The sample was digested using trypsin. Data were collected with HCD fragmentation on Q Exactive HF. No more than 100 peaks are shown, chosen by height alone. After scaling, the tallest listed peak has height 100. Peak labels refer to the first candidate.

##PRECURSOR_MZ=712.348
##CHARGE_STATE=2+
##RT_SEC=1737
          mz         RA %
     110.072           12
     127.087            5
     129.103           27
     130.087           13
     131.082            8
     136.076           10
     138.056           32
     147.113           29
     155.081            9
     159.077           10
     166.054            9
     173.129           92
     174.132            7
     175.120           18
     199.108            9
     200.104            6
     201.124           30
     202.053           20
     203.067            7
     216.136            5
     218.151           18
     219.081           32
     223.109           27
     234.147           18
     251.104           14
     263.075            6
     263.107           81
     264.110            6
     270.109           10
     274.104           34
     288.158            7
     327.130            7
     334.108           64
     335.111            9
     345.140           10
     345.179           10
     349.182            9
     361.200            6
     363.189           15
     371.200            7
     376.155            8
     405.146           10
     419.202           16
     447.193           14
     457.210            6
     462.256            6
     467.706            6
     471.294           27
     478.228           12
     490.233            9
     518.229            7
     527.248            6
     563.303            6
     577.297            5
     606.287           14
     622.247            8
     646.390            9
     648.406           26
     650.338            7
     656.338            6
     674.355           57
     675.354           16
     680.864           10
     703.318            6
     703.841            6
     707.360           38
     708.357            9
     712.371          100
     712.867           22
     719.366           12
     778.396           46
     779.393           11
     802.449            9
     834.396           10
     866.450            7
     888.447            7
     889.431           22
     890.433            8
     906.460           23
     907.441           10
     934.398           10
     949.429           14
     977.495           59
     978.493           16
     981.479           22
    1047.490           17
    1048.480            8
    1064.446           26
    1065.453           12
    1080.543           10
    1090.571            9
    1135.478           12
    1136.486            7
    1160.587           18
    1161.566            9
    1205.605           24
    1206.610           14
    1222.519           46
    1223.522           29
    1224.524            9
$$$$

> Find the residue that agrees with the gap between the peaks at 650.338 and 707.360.
A residue mass of 57.021, that of glycine (G), matches the observed gap of 57.022.

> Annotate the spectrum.
y1-H2O	129.103
y1-NH3	130.087
y1	147.113
b2-CH4SO	155.081
y2-H2O	216.136
b2	219.081
y2	234.147
b3-CH4SO	270.109
int. STV	288.158
b3	334.108
b3 isotope	335.111
y3-H2O	345.179
y3	363.189
int. M(+15.99)DL	376.155
b4	447.193
y4	462.256
a5	490.233
b5	518.229
y5	563.303
y6	650.338
y7	707.360
y8	778.396
y8 isotope	779.393
y9-H2O	888.447
y9-NH3	889.431
y9-NH3 isotope	890.433
y9	906.460
y10	977.495
y10 isotope	978.493
y11	1090.571
y12	1205.605
y12 isotope	1206.610

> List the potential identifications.
AM(+15.99)DLAQAGSTVESK
Posterior probability: 99%